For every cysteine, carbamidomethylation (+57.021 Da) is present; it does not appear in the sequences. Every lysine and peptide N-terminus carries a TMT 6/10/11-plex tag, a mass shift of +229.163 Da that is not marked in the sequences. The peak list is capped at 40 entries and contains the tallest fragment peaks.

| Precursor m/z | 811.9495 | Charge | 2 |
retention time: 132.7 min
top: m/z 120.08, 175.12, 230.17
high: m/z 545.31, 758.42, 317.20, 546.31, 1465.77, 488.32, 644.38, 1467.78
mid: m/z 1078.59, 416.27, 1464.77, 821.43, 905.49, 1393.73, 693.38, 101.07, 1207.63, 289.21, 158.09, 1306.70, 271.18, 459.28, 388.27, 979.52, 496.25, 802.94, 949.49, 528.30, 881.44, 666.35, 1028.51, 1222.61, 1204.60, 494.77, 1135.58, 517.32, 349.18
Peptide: SVEVNFTESLLR
Assignment confidence: 99%
Also possible: none
Modified residues: only the fixed ones | Formula: C69[13C]4H120N17[15N]O23 | Intensity explained: 68% | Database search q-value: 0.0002 | Protein match: Programmed cell death protein 10 (Pdcd10, Q8VE70) | Residues: 71-82 | Protein's organism: Mus musculus | Observed mass: 1621.884 Da | Order not shown by the fragments: T7-E8
Fragment ions: imm F at 120.08 | y1 at 175.12 | cleaved tag at 230.17 | b3 at 545.31 | b5 at 758.42 | b1 at 317.20 | y4 at 488.32 | b4 at 644.38 | y9 at 1078.59 | b2 at 416.27 | b6 at 905.49 | y10 at 1207.63 | a1 at 289.21 | y1-NH3 at 158.09 | y11 at 1306.70 | y2-NH3 at 271.18 | a2 at 388.27 | y8 at 979.52 | prec-H2O(2+) at 802.94 | b9 at 1222.61 | b9-H2O at 1204.60 | b8 at 1135.58 | a3 at 517.32

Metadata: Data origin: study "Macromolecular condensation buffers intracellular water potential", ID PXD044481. In terms of species, the sample is from Mus musculus. The sample: material: primary lung fibroblasts; tmt channels: control, hypoosmotic, hyperosmotic, low temperature, high temperature (duplicates) mixed in one run. Digestion enzyme: trypsin. Peptides were fragmented with HCD and the spectra were recorded on Q Exactive.